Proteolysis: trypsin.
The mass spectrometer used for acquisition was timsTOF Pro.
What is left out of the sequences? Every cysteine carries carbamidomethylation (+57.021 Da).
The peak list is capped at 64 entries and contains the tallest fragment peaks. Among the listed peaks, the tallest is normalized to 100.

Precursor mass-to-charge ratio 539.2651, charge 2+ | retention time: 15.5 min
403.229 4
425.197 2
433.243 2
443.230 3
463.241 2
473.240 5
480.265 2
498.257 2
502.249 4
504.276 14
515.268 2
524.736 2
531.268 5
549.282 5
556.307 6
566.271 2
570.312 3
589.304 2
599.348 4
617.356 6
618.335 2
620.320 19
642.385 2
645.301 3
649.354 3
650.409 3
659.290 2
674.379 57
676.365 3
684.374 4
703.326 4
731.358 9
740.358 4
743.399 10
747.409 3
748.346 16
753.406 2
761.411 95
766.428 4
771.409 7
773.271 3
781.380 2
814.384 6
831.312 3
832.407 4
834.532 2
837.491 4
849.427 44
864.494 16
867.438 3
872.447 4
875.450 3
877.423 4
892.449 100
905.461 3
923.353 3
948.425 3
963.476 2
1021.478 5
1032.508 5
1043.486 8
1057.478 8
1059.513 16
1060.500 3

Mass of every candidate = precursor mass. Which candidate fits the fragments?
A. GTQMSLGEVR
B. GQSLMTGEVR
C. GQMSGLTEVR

C, GQMSGLTEVR. b and y ions matched to peaks: 1 for A, 2 for B and 6 for C.

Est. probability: 0.99
Peak identities:
892.449 y8
761.411 y7
674.379 y6
504.276 y4
743.399 y7-H2O
617.356 y5
403.229 y3
599.348 y5-H2O
502.249 y9-NH3++